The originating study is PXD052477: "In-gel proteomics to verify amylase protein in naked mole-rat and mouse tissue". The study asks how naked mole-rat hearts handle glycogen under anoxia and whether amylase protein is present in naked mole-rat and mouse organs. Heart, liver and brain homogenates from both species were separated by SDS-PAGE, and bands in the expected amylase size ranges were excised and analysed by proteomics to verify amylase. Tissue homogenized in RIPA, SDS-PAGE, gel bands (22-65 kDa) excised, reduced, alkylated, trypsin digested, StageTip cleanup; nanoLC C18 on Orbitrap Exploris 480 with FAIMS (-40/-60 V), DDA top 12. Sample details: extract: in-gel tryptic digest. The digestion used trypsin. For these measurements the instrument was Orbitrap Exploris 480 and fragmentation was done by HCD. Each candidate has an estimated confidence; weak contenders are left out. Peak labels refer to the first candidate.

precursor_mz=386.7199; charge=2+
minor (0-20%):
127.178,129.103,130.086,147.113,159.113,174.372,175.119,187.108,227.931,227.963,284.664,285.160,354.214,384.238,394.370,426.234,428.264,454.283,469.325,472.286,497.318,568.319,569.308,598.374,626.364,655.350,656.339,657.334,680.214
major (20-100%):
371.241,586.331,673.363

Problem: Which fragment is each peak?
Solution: y1 at 175.119 | y3 at 371.241 | y4 at 472.286 | y5 at 586.331 | y6 at 673.363 | b2 at 187.108 | y3-NH3 at 354.214 | y4-H2O at 454.283 | y5-H2O at 568.319 | y5-NH3 at 569.308 | y5-H2O²⁺ at 284.664 | y5-NH3²⁺ at 285.160 | y6-H2O at 655.350 | y6-NH3 at 656.339 | a2 at 159.113

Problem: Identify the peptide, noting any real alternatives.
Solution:
- VSNTPVR 99%